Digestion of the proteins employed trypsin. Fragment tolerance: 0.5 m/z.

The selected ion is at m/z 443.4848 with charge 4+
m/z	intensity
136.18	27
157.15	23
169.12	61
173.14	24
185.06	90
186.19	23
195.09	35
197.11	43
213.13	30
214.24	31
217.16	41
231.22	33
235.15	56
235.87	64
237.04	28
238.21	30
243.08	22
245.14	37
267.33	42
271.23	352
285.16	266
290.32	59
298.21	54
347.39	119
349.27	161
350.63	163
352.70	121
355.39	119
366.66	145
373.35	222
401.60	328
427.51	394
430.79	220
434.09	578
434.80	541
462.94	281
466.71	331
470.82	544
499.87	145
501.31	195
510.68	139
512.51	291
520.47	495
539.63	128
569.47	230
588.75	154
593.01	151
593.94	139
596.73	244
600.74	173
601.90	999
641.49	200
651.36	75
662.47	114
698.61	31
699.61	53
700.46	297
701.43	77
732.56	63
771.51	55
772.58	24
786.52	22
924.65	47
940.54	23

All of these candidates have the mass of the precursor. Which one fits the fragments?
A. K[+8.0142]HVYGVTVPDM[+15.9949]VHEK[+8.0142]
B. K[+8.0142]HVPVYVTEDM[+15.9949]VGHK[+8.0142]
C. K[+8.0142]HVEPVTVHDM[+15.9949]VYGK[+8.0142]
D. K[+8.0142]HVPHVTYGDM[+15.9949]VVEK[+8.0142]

B
Count of matched b and y ions: 9 for A, 26 for B, 9 for C and 11 for D.

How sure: almost certain
Fragment annotation:
y3+: 349.27
y5++: 298.21
y8+: 940.54
y8++: 470.82
y9++: 520.47
y9+++: 347.39
y10++: 601.90
y10+++: 401.60
y11++: 651.36
y11+++: 434.80
b3+: 373.35
b4++: 235.87
b5+: 569.47
b5++: 285.16
b6+: 732.56
b6++: 366.66
b8++: 466.71
b10++: 588.75
b11++: 662.47
y10-H2O++: 593.01
b3-H2O+: 355.39
immonium Y: 136.18